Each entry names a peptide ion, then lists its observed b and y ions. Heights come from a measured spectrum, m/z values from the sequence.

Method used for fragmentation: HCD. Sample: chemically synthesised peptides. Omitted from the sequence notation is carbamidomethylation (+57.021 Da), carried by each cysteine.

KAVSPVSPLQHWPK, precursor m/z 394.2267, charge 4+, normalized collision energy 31
• 147.113   200 (y1)
• 200.139   20 (b2)
• 242.150   60 (b5++)
• 244.166   509 (y2)
• 284.156   70 (y4++)
• 299.208   130 (b3)
• 302.505   50 (y7+++)
• 386.240   999 (b4)
• 396.889   20 (y10+++)
• 404.727   90 (y6++)
• 430.245   240 (y3)
• 444.247   20 (b12+++)
• 453.253   749 (y7++)
• 483.293   450 (b5)
• 496.769   619 (y8++)
• 567.304   160 (y4)
• 582.361   160 (b6)
• 695.362   230 (y5)
• 808.446   240 (y6)
• 905.499   80 (y7)

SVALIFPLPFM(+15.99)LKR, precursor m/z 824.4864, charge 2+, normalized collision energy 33
• 175.119   80 (y1)
• 187.108   200 (b2)
• 258.145   779 (b3)
• 371.229   669 (b4)
• 416.298   20 (y3)
• 484.313   150 (b5)
• 509.299   130 (y8++)
• 582.834   190 (y9++)
• 639.376   30 (y10++)
• 695.918   20 (y11++)
• 807.455   190 (y6)
• 920.539   50 (y7)
• 1017.591   999 (y8)
• 1164.660   549 (y9)
• 1277.744   180 (y10)

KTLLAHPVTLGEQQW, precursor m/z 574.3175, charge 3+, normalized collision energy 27
• 205.097   769 (y1)
• 230.150   20 (b2)
• 332.711   20 (b6++)
• 333.156   170 (y2)
• 430.771   50 (b8++)
• 456.318   30 (b4)
• 481.295   160 (b9++)
• 527.355   70 (b5)
• 537.837   280 (b10++)
• 566.348   430 (b11++)
• 630.869   999 (b12++)
• 664.414   280 (b6)
• 694.898   709 (b13++)
• 758.928   609 (b14++)
• 860.535   110 (b8)
• 961.583   40 (b9)
• 1074.667   80 (b10)
• 1131.688   40 (b11)
• 1260.731   80 (b12)
• 1388.790   30 (b13)

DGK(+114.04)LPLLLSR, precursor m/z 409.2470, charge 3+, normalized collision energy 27
• 173.056   20 (b2)
• 175.119   80 (y1)
• 188.121   30 (y3++)
• 208.100   10 (b3++)
• 244.663   40 (y4++)
• 262.151   230 (y2)
• 264.642   10 (b4++)
• 313.169   70 (b5++)
• 349.732   160 (y6++)
• 369.711   20 (b6++)
• 375.235   819 (y3)
• 415.194   240 (b3)
• 488.319   999 (y4)
• 528.278   270 (b4)
• 601.403   220 (y5)
• 625.330   140 (b5)
• 698.456   270 (y6)
• 738.414   220 (b6)
• 811.540   20 (y7)
• 851.499   30 (b7)

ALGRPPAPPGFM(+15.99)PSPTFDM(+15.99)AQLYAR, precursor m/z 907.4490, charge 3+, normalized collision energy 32
• 175.119   190 (y1)
• 185.128   60 (b2)
• 246.156   100 (y2)
• 332.200   40 (b7++)
• 380.727   140 (b8++)
• 398.251   400 (b4)
• 409.219   170 (y3)
• 457.764   110 (b10++)
• 522.303   130 (y4)
• 531.298   400 (b11++)
• 604.816   240 (b12++)
• 650.362   100 (y5)
• 663.394   999 (b7)
• 664.819   430 (y11++)
• 696.858   70 (b14++)
• 708.335   40 (y12++)
• 721.399   140 (y6)
• 756.861   110 (y13++)
• 760.446   130 (b8)
• 830.379   30 (y14++)
• 868.435   160 (y7)
• 869.443   70 (b17++)
• 914.521   320 (b10)
• 983.461   160 (y8)
• 1029.477   70 (y18++)
• 1061.589   390 (b11)
• 1130.530   160 (y9)
• 1208.625   310 (b12)
• 1231.578   50 (y10)
• 1328.630   549 (y11)
• 1392.709   70 (b14)
• 1415.662   50 (y12)
• 1512.715   270 (y13)

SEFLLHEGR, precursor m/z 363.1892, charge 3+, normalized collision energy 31
• 175.119   130 (y1)
• 217.082   230 (b2)
• 232.140   420 (y2)
• 249.625   999 (y4++)
• 306.167   310 (y5++)
• 361.183   589 (y3)
• 362.709   150 (y6++)
• 364.150   20 (b3)
• 436.243   70 (y7++)
• 498.242   979 (y4)
• 611.326   959 (y5)
• 724.410   200 (y6)